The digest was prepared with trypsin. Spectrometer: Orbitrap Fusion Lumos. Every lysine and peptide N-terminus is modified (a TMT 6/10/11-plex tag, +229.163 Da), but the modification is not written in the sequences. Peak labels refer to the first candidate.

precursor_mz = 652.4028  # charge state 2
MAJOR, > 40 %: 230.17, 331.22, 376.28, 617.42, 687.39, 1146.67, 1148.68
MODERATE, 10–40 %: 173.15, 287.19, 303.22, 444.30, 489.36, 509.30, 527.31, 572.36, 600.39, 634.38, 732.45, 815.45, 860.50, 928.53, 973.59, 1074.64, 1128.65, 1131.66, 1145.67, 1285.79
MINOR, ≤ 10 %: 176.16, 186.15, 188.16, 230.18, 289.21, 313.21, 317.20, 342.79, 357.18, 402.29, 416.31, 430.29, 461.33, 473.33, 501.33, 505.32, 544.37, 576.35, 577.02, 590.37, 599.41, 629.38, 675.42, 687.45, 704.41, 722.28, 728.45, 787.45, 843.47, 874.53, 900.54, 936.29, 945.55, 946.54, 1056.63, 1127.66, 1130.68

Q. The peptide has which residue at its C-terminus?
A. Lysine (K).

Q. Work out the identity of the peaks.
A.
mz,ion
230.17,whole tag
303.22,a1
331.22,b1
357.18,internal LQD
376.28,y1
416.31,a2
444.30,b2
489.36,y2
544.37,a3
572.36,b3
599.41,y3-H2O
600.39,y3-NH3
617.42,y3
687.39,b4
732.45,y4
787.45,a5
815.45,b5
843.47,y5-NH3
860.50,y5
900.54,a6
928.53,b6
973.59,y6

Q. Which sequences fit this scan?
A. TLQDQLK
Estimated confidence: 99%
Also possible: none found

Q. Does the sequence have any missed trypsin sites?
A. There are none.

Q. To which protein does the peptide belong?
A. Golgi membrane protein 1 (GOLM1, A0A8P0N4I4), residues 133 to 139.